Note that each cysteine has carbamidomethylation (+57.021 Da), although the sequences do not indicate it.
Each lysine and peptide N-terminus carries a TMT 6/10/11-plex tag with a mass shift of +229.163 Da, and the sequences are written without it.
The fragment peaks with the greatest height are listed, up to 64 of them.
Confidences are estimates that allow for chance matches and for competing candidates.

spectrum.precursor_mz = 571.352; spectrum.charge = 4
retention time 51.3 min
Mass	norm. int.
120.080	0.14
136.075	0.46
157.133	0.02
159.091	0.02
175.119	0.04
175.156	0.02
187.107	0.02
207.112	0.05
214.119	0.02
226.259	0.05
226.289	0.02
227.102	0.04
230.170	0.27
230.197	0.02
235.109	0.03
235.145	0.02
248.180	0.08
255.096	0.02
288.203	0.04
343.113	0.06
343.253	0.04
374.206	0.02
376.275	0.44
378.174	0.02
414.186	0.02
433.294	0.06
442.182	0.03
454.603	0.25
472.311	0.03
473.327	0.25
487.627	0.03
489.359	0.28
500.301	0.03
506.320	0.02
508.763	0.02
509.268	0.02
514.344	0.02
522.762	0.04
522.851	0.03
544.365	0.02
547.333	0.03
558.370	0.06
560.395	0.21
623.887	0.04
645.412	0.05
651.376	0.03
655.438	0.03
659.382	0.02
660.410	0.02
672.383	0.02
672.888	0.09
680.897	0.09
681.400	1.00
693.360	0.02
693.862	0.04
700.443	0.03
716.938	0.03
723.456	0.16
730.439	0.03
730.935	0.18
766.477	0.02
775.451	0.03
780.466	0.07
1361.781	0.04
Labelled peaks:
mz,ion
376.275,y1 +K
489.359,y2 +L
560.395,y3 +A
723.456,y4 +Y
522.851,b5++
558.370,b6++ +A
623.887,b7++ +M
1361.781,b8 +D
681.400,b8++
454.603,b8+++
730.935,b9++ +V
487.627,b9+++
780.466,b10++ +V
672.888,b8-NH3++
207.112,internal-YA-CO
235.109,internal-YA
136.075,Imm-Y
230.170,tag ion
Best match: RKTVTAMDVVYALK
Posterior probability: 99%
Molecular formula: C95[13C]12H183N22[15N]3O26S
Calculated monoisotopic mass: 2281.3800 Da
Matched intensity: 67%
Cleavages seen: 9 of 13
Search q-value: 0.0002
Source protein: Histone H4 (H4C1, P62805)
Residues: 79-92
Measured neutral mass: 2281.379 Da

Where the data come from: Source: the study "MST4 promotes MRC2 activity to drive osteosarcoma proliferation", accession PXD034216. Sample: Homo sapiens. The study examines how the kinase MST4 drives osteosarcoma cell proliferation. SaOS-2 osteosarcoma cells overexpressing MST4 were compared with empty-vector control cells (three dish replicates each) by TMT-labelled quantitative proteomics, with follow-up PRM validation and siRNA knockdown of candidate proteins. Conditions of this sample: strain: SaOS-2; material: osteosarcoma cells; tmt mix: MST4 overexpression and empty vector control, three replicates each. Cleavage enzyme: trypsin. For these measurements the instrument was Orbitrap Fusion and fragmentation was done by HCD.